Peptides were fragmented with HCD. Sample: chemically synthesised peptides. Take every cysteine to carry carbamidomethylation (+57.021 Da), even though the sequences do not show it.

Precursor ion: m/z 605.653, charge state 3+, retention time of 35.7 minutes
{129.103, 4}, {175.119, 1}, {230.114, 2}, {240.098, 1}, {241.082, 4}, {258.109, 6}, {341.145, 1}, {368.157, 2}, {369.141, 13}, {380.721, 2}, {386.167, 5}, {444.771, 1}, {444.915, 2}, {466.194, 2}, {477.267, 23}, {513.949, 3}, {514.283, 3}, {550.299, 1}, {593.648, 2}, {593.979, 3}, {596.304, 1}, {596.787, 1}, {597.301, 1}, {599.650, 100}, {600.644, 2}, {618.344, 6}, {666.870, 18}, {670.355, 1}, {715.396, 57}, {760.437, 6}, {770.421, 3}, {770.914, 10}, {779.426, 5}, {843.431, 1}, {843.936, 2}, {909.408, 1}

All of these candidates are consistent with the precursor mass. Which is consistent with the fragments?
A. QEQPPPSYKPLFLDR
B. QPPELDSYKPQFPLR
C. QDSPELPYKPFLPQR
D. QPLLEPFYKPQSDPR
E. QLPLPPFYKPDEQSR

A. Ion types: b and y; matched: 11 for A, 2 for B, 2 for C, 2 for D and 2 for E.

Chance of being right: 99%
Identified fragments:
m/z 175.119: y1
m/z 550.299: y4
m/z 760.437: y6
m/z 380.721: y6^2
m/z 444.771: y7^2
m/z 618.344: y10^2
m/z 666.870: y11^2
m/z 715.396: y12^2
m/z 477.267: y12^3
m/z 779.426: y13^2
m/z 258.109: b2
m/z 386.167: b3
m/z 770.421: y13-H2O^2
m/z 770.914: y13-NH3^2
m/z 240.098: b2-H2O
m/z 241.082: b2-NH3
m/z 368.157: b3-H2O
m/z 369.141: b3-NH3
m/z 466.194: b4-NH3
m/z 909.408: b8-H2O
m/z 230.114: a2
m/z 599.650: p-H2O^3
m/z 670.355: internal PPPSYK